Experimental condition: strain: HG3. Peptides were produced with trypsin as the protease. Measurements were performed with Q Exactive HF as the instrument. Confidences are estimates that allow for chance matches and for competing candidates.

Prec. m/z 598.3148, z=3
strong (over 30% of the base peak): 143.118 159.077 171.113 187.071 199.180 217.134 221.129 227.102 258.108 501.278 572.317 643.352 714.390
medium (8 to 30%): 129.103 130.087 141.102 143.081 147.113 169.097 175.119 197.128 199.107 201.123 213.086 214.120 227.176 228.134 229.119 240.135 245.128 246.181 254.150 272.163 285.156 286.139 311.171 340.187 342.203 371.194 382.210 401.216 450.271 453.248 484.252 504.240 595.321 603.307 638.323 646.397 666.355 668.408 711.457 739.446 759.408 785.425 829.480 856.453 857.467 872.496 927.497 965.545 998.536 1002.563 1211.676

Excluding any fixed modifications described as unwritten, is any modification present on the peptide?
None to report.

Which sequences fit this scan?
DAALNPAAAAAAAAAAPASAR, probability 0.99

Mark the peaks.
141.10 int. PA-28
143.08 int. AA
159.08 a2
169.10 int. PA
175.12 y1
187.07 b2
214.12 int. AAA
228.13 int. LN
240.14 int. PAA
258.11 b3
285.16 int. AAAA
311.17 int. PAAA
371.19 b4
382.21 int. PAAAA
453.25 int. PAAAAA
484.25 y5-17
501.28 y5
572.32 y6
643.35 y7
714.39 y8
759.41 y18-18^2+
785.43 y9
927.50 y11
998.54 y12
Likely interfering peptide: RLIDLGAPEIIVNNEK (3+), giving y1 147.11, y4 504.24, y5 603.31, b6 668.41, b7 739.45, y7 829.48, b9 965.55